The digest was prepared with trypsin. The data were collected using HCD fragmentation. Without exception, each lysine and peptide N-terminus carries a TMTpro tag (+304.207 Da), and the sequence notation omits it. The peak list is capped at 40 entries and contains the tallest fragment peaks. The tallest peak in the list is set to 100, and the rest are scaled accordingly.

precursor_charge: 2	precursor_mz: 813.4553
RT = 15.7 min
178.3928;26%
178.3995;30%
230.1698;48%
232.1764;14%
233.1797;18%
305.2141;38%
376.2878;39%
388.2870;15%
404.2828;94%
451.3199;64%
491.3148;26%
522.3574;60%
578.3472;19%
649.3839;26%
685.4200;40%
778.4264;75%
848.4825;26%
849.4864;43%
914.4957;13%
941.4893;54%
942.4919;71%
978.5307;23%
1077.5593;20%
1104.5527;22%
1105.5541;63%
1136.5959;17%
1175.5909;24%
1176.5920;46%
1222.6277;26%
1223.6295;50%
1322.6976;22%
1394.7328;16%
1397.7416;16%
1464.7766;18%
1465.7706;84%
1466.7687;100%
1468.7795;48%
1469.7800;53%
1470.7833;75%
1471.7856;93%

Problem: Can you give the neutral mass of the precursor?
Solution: Computed: 1624.896 Da. Method: (m/z − 1.00728) × 2.

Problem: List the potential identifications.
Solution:
1. VSSAEYYAK - 99%

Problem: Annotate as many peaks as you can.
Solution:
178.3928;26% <?>
178.3995;30% <?>
230.1698;48% <?>
232.1764;14% <?>
233.1797;18% <?>
305.2141;38% <whole tag>
376.2878;39% <a_1>
388.2870;15% <?>
404.2828;94% <b_1>
451.3199;64% <y_1>
491.3148;26% <b_2>
522.3574;60% <y_2>
578.3472;19% <b_3>
649.3839;26% <b_4>
685.4200;40% <y_3>
778.4264;75% <b_5>
848.4825;26% <y_4>
849.4864;43% <?>
914.4957;13% <?>
941.4893;54% <b_6>
942.4919;71% <?>
978.5307;23% <?>
1077.5593;20% <?>
1104.5527;22% <b_7>
1105.5541;63% <?>
1136.5959;17% <?>
1175.5909;24% <b_8>
1176.5920;46% <?>
1222.6277;26% <y_8>
1223.6295;50% <?>
1322.6976;22% <?>
1394.7328;16% <?>
1397.7416;16% <?>
1464.7766;18% <?>
1465.7706;84% <?>
1466.7687;100% <?>
1468.7795;48% <?>
1469.7800;53% <?>
1470.7833;75% <?>
1471.7856;93% <?>

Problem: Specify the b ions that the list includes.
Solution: b1, b2, b3, b4, b5, b6, b7 and b8.

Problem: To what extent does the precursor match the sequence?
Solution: Expected m/z 813.4552; deviation +0.2 ppm.

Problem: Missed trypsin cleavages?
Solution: Zero missed sites.

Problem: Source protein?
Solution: Large ribosomal subunit protein uL13A (RPL16A, P26784), residues 162 to 170.